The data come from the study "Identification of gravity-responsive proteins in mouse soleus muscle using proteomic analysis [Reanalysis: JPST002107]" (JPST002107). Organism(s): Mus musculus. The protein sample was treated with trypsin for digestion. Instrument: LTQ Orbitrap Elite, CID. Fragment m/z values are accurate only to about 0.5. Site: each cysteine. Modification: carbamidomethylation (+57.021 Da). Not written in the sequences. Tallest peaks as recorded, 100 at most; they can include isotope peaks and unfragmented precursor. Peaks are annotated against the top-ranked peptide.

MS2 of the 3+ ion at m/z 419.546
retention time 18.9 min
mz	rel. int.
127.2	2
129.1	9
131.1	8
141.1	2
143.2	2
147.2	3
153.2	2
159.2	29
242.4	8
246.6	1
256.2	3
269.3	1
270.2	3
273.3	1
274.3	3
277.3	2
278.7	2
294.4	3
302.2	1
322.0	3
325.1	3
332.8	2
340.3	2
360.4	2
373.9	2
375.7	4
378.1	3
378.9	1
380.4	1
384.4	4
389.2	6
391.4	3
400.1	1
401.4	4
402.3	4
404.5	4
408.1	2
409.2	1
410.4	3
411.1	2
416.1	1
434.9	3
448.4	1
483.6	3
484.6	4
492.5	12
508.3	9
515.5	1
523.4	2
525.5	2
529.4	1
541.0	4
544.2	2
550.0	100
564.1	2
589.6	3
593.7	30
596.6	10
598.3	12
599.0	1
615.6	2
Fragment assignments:
- 129.1: y(1)-18
- 131.1: a(2)
- 141.1: b(2)-18
- 147.2: y(1)
- 159.2: b(2)
- 256.2: b(3)-18
- 360.4: y(4)
- 389.2: b(4)
- 434.9: y(9)^2
- 492.5: y(10)^2
- 550.0: y(11)^2
- 593.7: y(12)^2
- 598.3: y(7)-17
Leading candidate: ASN(deam)DRPPGTGGVK (very high)
Formula: C51H85N17O20
Intensity explained: 64%
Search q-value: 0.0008
Protein match: Adenylosuccinate synthetase isozyme 1 (Adss1, P28650)